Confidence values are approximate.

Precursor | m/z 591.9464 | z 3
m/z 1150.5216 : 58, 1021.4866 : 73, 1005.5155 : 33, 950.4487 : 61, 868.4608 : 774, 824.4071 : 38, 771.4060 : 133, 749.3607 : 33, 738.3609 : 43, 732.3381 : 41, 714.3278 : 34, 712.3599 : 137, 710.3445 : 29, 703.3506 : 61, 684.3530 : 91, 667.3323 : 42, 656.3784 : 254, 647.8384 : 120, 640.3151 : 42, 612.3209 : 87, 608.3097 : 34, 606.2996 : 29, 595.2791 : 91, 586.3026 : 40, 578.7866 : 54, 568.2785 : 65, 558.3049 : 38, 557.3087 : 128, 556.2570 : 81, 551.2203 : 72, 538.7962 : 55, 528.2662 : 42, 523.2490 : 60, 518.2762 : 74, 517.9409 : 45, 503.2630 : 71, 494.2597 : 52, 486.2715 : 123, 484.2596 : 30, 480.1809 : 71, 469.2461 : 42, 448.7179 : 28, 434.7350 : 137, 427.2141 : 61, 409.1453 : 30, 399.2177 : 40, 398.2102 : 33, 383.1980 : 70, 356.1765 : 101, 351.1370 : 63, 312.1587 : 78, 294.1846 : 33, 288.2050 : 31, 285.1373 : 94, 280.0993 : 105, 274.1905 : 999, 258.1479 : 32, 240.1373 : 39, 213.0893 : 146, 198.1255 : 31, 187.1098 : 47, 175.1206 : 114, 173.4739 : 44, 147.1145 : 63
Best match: AC(triox)KEAAFHPDVAPDVR
Confidence: 80%
Measured neutral mass: 1772.817 Da
Interpreted peaks:
m/z 1150.5216 : 58 none, 1021.4866 : 73 none, 1005.5155 : 33 y9, 950.4487 : 61 none, 868.4608 : 774 y8, 824.4071 : 38 none, 771.4060 : 133 y7, 749.3607 : 33 none, 738.3609 : 43 none, 732.3381 : 41 none, 714.3278 : 34 none, 712.3599 : 137 y13^2+, 710.3445 : 29 none, 703.3506 : 61 y13-18^2+, 684.3530 : 91 none, 667.3323 : 42 none, 656.3784 : 254 y6, 647.8384 : 120 y12^2+, 640.3151 : 42 none, 612.3209 : 87 y11^2+, 608.3097 : 34 none, 606.2996 : 29 none, 595.2791 : 91 internal PDVAPD, 586.3026 : 40 none, 578.7866 : 54 none, 568.2785 : 65 none, 558.3049 : 38 none, 557.3087 : 128 y5, 556.2570 : 81 none, 551.2203 : 72 b5, 538.7962 : 55 none, 528.2662 : 42 none, 523.2490 : 60 none, 518.2762 : 74 y14^3+ isotope, 517.9409 : 45 y14^3+, 503.2630 : 71 y9^2+, 494.2597 : 52 y9-18^2+, 486.2715 : 123 y4, 484.2596 : 30 none, 480.1809 : 71 b4, 469.2461 : 42 y4-17, 448.7179 : 28 none, 434.7350 : 137 y8^2+, 427.2141 : 61 internal AAFH, 409.1453 : 30 internal C(triox)KE, 399.2177 : 40 none, 398.2102 : 33 none, 383.1980 : 70 internal PDVA, 356.1765 : 101 internal AFH, 351.1370 : 63 b3, 312.1587 : 78 internal PDV, 294.1846 : 33 none, 288.2050 : 31 none, 285.1373 : 94 internal FH, 280.0993 : 105 internal C(triox)K, 274.1905 : 999 y2, 258.1479 : 32 internal KE, 240.1373 : 39 internal KE-18, 213.0893 : 146 internal PD, 198.1255 : 31 none, 187.1098 : 47 none, 175.1206 : 114 y1, 173.4739 : 44 none, 147.1145 : 63 none

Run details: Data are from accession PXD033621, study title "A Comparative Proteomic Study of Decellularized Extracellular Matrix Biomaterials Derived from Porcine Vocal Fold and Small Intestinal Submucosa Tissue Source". Source species: Sus scrofa. Sample conditions: material: small intestinal submucosa; treatment: decellularized (commercial). Proteolytic enzyme: trypsin. Spectra from Orbitrap Fusion.